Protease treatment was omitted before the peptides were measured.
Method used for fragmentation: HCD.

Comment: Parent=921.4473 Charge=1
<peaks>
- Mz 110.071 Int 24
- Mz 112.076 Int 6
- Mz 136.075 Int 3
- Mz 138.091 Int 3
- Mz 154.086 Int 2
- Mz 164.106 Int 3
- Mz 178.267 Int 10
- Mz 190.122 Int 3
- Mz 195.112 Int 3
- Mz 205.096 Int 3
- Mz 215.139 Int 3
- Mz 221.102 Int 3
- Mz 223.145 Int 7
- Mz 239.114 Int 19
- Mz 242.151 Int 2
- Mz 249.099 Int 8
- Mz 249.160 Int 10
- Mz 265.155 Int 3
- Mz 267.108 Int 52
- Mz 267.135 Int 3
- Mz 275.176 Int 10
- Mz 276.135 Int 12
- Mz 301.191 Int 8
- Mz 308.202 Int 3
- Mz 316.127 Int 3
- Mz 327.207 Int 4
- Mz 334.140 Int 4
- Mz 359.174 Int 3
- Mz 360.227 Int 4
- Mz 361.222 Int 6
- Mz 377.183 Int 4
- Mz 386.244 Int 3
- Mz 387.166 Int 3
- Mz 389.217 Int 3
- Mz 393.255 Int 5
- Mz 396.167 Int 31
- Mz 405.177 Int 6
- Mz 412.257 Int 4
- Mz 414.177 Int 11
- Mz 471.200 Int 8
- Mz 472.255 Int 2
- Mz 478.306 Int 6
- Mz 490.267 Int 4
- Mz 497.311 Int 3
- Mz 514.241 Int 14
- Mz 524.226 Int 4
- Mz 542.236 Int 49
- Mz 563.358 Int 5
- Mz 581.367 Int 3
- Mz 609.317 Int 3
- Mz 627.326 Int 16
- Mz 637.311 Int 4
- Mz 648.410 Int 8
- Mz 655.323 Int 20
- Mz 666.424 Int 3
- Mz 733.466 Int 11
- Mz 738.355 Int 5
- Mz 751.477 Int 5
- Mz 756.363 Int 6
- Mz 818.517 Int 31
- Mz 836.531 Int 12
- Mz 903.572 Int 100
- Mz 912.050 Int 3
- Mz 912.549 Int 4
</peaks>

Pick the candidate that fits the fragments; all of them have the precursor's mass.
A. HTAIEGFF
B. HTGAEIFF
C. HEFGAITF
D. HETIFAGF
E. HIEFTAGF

Option C: HEFGAITF. b and y ions matched: 2 for A, 2 for B, 7 for C, 2 for D and 1 for E.

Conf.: almost certain
What each peak is: 267.108: b2, 542.236: b5, 110.071: imm. H, 655.323: b6, 239.114: a2, 627.326: a6, 514.241: a5, 276.135: int(FGA), 414.177: b3, 471.200: b4, 756.363: b7, 405.177: int(EFGA), 738.355: b7-H2O, 524.226: b5-H2O, 490.267: y5-H2O, 334.140: int(EFG), 637.311: b6-H2O, 316.127: int(EFG-H2O), 389.217: int(FGAI), 267.135: y2, 242.151: int(GAI)